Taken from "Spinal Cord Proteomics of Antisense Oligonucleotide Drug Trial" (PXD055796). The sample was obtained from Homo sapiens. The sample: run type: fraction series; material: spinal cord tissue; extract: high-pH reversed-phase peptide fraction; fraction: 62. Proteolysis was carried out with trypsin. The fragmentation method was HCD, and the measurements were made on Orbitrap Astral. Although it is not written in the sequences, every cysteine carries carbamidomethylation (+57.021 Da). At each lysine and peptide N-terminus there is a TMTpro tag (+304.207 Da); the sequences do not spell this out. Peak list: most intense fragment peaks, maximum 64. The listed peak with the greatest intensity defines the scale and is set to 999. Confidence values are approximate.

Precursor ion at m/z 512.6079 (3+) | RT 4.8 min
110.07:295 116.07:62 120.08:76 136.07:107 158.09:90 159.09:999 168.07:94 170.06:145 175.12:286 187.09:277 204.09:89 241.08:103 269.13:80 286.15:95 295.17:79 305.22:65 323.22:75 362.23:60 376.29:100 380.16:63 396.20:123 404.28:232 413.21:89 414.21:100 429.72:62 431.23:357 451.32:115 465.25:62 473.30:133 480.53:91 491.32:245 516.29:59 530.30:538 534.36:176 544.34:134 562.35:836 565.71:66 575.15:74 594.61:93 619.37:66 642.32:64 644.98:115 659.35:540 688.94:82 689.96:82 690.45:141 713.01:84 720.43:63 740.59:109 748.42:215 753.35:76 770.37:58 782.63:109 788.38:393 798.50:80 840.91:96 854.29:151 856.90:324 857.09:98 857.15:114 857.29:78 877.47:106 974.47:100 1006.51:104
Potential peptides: {"VSAWEEVQQR": 0.99}
PTMs: only the fixed ones; Molecular formula: C61[13C]7H107N17[15N]2O21; Theoretical neutral mass: 1534.8064 Da; Bond coverage: 8 of 9; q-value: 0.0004; From protein: Brefeldin A-inhibited guanine nucleotide-exchange protein 1 (ARFGEF1, Q9Y6D6); Protein positions: 1744-1753; Organism: Homo sapiens
Marked peaks: y1 +R 175.12, y3 +QQ 431.23, y4 +V 530.30, y5 +E 659.35, y6 +E 788.38, y7 +W 974.47, b1 +V 404.28, b2 +S 491.32, b3 +A 562.35, b4 +W 748.42, b5 +E 877.47, b6 +E 1006.51, y1-NH3 158.09, y2-NH3 286.15, y3-NH3 414.21, y5-NH3 642.32, y6-H2O 770.37, b2-H2O 473.30, b3-H2O 544.34, a1 376.29, a3 534.36, a4 720.43, Imm-W 159.09